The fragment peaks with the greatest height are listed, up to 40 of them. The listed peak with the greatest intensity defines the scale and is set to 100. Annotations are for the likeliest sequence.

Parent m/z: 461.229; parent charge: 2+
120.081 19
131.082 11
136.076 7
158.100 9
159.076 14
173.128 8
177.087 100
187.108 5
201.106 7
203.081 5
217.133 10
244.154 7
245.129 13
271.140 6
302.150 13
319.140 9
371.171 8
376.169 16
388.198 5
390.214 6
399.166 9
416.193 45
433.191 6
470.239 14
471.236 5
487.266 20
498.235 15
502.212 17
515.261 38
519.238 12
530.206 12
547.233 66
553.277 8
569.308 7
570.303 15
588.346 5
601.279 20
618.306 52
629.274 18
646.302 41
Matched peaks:
177.087,y2
376.169,b3
433.191,b4
547.233,b5
646.302,b6
159.076,y2-H2O
530.206,b5-NH3
629.274,b6-NH3
201.106,a2
519.238,a5
618.306,a6
187.108,internal VS
217.133,internal PF-CO
245.129,internal PF
271.140,internal GNV
302.150,internal PFG
319.140,internal FGN
416.193,internal PFGN
515.261,internal PFGNV
120.081,immonium F
Proposed peptides:
1) MPFGNVVSA - 99%
Modifications: none
Theoretical neutral mass: 920.4426 Da
Matched intensity: 71%
Bonds covered: 5 of 8
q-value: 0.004
Order not fixed by the main ion series: M1-F3, S8-A9

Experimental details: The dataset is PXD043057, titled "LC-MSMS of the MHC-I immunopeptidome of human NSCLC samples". Sample organism: Homo sapiens. Experimental condition: material: lung tumor tissue; clinical group: non-small cell lung carcinoma; extract: MHC class I immunoprecipitation (W6/32), eluted peptides. No protease step here; the peptides were measured undigested. Measured on orbitrap.